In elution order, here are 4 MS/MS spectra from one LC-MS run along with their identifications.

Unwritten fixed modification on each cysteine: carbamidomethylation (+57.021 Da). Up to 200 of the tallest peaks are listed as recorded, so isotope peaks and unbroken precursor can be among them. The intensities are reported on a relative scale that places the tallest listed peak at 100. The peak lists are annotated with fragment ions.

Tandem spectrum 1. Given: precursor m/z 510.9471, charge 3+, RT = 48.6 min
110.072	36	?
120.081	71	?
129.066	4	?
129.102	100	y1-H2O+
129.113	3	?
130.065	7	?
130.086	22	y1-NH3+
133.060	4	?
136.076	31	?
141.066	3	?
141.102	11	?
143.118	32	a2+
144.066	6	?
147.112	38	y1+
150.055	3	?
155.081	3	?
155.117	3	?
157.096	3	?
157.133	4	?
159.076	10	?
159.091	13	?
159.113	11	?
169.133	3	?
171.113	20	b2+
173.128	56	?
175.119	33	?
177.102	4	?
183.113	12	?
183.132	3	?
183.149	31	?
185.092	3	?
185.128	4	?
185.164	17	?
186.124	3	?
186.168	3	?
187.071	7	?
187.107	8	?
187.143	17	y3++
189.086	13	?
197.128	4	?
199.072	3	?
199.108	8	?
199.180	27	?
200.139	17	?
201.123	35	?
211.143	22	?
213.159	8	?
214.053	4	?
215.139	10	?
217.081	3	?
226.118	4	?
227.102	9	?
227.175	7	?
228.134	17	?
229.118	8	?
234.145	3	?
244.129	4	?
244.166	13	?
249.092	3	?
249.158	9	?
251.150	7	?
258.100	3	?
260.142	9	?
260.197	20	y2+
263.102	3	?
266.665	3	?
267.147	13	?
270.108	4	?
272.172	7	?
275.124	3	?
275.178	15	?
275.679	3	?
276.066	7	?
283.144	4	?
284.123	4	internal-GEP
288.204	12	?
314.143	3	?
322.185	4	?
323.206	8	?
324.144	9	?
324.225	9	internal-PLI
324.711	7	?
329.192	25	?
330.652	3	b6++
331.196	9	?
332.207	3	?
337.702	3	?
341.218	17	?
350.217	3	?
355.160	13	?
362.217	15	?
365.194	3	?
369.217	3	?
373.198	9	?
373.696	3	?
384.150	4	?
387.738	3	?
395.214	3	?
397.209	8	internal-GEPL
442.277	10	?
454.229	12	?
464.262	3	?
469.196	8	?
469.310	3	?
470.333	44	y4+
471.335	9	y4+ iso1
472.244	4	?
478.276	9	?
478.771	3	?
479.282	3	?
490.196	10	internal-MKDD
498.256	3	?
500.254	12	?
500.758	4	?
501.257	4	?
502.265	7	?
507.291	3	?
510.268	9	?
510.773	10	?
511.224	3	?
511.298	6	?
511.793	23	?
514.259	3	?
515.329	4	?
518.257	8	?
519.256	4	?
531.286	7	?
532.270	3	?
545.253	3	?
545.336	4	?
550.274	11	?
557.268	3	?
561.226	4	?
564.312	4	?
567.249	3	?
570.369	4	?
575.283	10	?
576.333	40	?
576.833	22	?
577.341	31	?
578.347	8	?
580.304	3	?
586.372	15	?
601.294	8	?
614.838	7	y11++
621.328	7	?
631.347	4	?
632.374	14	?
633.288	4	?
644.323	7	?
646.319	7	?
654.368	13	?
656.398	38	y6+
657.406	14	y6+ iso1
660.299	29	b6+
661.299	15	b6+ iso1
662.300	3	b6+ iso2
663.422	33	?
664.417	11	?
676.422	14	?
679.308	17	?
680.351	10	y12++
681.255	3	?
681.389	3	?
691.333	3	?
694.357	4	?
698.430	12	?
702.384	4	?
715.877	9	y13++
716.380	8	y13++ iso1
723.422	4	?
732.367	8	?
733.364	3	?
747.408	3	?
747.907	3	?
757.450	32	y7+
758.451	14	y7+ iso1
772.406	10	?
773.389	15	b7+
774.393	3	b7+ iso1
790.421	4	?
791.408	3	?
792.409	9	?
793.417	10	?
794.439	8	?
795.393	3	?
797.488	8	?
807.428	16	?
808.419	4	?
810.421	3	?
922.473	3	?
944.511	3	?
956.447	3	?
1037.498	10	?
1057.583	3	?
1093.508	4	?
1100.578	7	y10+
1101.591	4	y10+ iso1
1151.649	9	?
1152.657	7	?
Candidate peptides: {"VAMKDDITGEPLIK picked at isotope +1": "secure"}
Formula: C67H116N16O22S
Monoisotopic mass: 1528.8171 Da
Organism: Nasonia vitripennis
Residues the ladder does not order: G9-E10

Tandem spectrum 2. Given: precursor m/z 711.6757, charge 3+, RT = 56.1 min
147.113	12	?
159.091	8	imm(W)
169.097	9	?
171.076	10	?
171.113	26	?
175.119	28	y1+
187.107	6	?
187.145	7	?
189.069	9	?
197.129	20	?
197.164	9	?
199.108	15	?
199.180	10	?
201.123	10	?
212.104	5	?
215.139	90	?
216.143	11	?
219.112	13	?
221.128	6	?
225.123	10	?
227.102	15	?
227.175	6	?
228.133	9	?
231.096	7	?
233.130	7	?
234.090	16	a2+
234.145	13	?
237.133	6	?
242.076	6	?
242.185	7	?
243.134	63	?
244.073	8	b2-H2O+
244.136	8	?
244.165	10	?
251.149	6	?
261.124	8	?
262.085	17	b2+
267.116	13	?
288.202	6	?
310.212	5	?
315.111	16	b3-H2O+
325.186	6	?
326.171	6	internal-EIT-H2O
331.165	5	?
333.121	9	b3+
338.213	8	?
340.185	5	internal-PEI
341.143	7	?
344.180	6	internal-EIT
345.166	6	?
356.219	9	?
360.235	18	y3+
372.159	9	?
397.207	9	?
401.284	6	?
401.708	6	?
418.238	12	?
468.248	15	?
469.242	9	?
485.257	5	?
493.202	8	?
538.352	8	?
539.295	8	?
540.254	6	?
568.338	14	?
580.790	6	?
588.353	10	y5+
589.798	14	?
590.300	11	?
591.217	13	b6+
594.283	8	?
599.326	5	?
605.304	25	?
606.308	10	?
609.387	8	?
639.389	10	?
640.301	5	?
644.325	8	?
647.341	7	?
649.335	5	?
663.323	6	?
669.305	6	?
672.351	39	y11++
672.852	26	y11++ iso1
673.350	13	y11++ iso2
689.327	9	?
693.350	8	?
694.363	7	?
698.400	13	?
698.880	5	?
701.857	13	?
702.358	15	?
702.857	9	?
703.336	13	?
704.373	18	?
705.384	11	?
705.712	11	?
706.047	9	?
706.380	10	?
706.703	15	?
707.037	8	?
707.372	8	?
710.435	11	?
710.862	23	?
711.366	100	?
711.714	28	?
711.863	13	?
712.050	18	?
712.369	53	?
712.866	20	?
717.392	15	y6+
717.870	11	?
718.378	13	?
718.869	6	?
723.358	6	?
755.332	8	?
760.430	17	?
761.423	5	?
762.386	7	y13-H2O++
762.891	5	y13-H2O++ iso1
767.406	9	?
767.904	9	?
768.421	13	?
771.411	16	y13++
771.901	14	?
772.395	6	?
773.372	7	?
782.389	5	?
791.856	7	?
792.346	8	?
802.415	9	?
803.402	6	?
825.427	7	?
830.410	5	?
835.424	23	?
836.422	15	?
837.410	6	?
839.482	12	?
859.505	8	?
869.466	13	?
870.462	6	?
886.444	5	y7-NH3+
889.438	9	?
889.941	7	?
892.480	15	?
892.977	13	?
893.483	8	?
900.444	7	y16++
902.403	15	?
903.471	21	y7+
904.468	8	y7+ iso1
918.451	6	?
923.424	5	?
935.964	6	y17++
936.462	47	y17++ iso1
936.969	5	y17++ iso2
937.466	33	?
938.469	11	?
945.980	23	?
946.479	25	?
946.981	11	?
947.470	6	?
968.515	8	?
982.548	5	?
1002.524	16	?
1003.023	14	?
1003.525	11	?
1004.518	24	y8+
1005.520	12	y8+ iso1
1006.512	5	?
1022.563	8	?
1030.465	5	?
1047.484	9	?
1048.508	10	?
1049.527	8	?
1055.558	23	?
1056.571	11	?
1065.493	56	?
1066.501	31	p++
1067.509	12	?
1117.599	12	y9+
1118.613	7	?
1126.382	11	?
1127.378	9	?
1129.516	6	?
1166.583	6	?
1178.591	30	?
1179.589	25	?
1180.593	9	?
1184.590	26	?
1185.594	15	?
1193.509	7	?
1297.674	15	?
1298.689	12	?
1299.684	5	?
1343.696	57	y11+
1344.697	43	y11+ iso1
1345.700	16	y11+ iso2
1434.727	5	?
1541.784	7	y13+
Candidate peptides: {"CTASGNPTPEITWELDGKR picked at isotope +1": "secure"}
Formula: C90H142N26O32S
Monoisotopic mass: 2131.0004 Da
Residues the ladder does not order: C1-T2, S4-N6, P7-T8, P9-E10, L15-D16, G17-K18

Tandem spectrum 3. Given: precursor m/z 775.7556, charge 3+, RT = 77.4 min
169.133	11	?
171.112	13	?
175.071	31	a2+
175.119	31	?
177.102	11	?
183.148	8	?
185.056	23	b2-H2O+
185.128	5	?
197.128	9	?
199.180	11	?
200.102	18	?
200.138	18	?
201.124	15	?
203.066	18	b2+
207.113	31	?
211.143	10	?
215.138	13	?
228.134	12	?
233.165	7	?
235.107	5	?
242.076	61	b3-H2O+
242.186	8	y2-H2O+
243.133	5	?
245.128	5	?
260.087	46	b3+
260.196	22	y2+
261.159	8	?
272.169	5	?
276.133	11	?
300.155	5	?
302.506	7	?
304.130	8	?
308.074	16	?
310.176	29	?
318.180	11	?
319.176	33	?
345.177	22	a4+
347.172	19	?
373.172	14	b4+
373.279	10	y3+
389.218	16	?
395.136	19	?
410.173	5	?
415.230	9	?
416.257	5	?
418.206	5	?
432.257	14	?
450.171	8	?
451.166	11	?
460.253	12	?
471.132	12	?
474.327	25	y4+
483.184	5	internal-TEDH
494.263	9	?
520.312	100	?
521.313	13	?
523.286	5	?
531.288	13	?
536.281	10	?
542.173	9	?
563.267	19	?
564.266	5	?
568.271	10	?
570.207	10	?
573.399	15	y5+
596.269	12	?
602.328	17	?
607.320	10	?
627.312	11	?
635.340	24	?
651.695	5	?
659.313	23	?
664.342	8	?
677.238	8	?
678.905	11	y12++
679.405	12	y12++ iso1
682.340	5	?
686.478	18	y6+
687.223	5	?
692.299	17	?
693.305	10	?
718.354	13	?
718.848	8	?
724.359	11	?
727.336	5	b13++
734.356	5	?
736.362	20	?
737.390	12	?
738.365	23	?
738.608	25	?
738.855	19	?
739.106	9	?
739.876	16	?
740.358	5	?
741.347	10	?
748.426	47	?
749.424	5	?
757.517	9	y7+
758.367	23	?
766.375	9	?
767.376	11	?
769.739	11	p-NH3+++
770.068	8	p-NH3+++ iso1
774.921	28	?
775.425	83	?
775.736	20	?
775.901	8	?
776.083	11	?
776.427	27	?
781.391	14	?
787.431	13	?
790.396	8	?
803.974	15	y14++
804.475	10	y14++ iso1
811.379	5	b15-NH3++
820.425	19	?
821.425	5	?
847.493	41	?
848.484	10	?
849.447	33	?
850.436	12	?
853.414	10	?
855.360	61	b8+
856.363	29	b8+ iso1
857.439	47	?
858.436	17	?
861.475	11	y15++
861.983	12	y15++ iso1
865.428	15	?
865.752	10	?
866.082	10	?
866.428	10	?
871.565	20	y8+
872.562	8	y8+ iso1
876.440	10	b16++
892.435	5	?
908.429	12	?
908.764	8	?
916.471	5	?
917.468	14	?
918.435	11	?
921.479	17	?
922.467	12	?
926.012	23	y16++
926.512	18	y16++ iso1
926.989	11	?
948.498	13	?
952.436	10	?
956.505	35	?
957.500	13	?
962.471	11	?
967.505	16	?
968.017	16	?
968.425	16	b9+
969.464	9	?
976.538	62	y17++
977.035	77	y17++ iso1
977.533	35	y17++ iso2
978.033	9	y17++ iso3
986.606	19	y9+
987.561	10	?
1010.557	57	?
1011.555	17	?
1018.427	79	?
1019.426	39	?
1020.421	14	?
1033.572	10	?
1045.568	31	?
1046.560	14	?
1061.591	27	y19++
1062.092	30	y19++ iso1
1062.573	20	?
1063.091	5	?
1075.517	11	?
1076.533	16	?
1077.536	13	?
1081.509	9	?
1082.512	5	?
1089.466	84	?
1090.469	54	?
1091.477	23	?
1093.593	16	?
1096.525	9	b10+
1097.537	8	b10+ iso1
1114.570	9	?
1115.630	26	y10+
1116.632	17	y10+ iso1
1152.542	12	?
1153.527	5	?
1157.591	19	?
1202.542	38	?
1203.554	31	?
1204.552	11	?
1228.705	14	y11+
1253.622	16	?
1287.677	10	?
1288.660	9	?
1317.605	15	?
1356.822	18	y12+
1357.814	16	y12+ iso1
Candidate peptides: {"DSGLTEDHIKIEDNALVTLIK picked at isotope +1": "secure"}
Formula: C101H170N26O36
Monoisotopic mass: 2323.2271 Da
Residues the ladder does not order: D1-S2, I20-K21

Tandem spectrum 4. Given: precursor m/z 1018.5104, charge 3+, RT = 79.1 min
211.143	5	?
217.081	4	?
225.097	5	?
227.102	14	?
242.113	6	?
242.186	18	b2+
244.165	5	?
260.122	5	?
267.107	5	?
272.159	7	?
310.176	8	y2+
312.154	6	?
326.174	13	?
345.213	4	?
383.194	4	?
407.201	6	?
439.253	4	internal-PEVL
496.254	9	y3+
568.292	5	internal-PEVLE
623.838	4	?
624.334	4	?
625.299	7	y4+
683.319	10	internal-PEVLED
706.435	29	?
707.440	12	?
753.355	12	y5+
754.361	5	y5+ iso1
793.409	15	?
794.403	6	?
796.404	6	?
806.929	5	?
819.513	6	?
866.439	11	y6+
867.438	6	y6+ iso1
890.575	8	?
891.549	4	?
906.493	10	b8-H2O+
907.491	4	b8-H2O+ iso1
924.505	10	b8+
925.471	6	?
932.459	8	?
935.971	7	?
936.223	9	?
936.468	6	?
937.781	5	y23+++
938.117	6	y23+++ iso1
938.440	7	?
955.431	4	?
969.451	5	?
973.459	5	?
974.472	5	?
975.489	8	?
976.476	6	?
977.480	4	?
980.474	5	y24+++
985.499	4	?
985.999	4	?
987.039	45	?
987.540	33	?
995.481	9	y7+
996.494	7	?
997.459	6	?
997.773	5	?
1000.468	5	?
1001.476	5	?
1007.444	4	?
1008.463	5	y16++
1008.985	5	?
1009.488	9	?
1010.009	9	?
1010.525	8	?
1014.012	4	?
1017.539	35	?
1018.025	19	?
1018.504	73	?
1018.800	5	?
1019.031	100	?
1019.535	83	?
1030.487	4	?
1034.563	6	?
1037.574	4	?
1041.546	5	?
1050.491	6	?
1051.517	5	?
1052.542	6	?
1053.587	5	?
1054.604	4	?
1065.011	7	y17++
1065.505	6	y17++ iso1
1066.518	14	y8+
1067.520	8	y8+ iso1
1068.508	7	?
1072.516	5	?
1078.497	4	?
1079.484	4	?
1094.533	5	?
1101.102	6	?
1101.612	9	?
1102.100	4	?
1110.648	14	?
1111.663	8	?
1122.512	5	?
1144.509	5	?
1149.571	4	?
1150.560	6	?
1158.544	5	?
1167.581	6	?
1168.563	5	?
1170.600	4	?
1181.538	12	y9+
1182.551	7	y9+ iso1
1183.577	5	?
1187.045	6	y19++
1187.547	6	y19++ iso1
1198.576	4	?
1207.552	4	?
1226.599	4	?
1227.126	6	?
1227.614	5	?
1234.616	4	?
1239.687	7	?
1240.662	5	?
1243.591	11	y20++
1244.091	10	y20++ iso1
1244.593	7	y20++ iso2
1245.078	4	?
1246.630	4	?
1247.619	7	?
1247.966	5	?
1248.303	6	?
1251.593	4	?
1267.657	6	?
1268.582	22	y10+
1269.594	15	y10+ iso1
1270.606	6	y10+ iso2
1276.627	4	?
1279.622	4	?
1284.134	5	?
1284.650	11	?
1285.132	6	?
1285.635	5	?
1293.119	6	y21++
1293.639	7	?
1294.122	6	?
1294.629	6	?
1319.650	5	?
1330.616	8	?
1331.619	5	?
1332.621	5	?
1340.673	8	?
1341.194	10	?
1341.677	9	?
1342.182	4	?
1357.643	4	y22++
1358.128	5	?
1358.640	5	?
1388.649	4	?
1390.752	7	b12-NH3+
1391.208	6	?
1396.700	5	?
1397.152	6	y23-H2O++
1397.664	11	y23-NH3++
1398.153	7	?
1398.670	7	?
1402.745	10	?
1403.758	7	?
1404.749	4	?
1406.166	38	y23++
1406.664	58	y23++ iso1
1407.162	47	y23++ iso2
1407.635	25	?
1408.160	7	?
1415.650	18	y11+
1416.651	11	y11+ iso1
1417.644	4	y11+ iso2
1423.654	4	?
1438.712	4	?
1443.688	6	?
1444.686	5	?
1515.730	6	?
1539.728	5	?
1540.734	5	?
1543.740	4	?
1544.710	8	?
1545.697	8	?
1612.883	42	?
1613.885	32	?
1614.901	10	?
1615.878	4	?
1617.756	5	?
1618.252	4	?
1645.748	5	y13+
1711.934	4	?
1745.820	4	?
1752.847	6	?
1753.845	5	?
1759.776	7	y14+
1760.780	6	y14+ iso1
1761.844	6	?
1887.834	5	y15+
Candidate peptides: {"LKPEVLEDLKQNTEFSDAEIQEWYK picked at isotope +1": "secure"}
Formula: C138H210N32O46
Monoisotopic mass: 3051.5077 Da
Organism: Nasonia vitripennis
Residues the ladder does not order: E7-D8, T13-E14, Y24-K25

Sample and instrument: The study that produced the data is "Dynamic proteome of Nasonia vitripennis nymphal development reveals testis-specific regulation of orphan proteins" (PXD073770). The biological source of the sample is Nasonia vitripennis. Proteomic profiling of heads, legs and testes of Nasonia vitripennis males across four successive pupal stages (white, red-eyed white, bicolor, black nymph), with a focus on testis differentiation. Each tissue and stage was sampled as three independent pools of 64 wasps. Enzyme: trypsin. MS instrument: Q Exactive HF.